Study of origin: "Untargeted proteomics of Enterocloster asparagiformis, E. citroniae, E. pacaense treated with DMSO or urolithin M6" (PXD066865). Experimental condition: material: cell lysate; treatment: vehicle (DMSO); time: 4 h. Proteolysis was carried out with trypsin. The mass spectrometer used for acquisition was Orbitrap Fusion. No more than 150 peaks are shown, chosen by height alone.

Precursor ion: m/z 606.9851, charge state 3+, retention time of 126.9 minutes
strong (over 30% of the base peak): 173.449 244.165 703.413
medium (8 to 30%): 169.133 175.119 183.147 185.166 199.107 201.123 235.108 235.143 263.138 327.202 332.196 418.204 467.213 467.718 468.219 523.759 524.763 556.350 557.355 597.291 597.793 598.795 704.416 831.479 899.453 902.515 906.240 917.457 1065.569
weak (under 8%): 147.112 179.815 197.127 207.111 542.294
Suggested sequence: VYGVSTFYAQFALQPK (confidence 0.99)
Molecular formula: C88H127N19O23; Calculated mass: 1817.9352 Da; Share of listed intensity explained: 40%; Cleavages seen: 8 of 15; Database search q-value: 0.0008; Measured neutral mass: 1817.933 Da; Order not fixed by the main ion series: V1-Y2, G3-F7, A12-Q14
Fragment assignments: {"703.413": "y(6)", "244.165": "y(2)", "831.479": "y(7)", "235.143": "a(2)", "556.350": "y(5)", "902.515": "y(8)", "704.416": "y(6) M+1", "1065.569": "y(9)", "263.138": "b(2)", "917.457": "b(8)", "332.196": "int. FAL", "557.355": "y(5) M+1", "147.112": "y(1)"}